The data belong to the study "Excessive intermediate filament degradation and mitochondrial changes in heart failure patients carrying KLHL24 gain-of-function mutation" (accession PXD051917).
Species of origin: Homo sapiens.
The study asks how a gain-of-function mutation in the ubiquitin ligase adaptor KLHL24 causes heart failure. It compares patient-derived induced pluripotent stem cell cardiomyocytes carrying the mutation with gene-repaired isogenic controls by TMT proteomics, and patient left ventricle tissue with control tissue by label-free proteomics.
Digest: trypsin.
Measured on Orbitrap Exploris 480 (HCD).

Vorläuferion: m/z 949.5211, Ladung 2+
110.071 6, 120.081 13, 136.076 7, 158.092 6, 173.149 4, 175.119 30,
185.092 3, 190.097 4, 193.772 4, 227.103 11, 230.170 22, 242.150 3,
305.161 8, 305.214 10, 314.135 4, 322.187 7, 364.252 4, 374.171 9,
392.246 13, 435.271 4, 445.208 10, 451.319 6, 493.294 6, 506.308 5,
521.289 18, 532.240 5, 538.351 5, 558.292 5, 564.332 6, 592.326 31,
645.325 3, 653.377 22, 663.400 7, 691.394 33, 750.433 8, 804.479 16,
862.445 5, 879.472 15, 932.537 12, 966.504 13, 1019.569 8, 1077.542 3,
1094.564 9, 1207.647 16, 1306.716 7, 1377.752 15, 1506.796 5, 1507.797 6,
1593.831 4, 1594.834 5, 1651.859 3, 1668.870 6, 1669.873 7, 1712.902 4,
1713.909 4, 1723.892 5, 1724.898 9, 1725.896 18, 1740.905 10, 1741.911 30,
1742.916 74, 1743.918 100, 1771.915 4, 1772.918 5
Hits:
  [TMTpro]-SEAVLQSPEFAIFR (very strong)
Modifications: a TMTpro tag on the N-terminus | Mass error: +0.3 ppm | Matched intensity: 52% | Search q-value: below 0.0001 | Source protein: Dystrophin (DMD, P11532) | Taxon: Homo sapiens | Order taken from the database: P8-E9
Interpreted peaks: F immonium at 120.081, y1-NH3 at 158.092, y1 at 175.119, internal SP at 185.092, internal PE at 227.103, internal LQ at 242.150, y2-NH3 at 305.161, cleaved tag at 305.214, internal SPE at 314.135, y2 at 322.187, a1 at 364.252, internal PEF at 374.171, b1 at 392.246, y3 at 435.271, internal PEFA at 445.208, a2 at 493.294, y4 at 506.308, b2 at 521.289, internal PEFAI at 558.292, a3 at 564.332, b3 at 592.326, y5 at 653.377, a4 at 663.400, b4 at 691.394, b5 at 804.479, y7-NH3 at 862.445, y7 at 879.472, b6 at 932.537, y8 at 966.504, b7 at 1019.569, y9-NH3 at 1077.542, y9 at 1094.564, y10 at 1207.647, y11 at 1306.716, y12 at 1377.752, y13 at 1506.796, y13 13C at 1507.797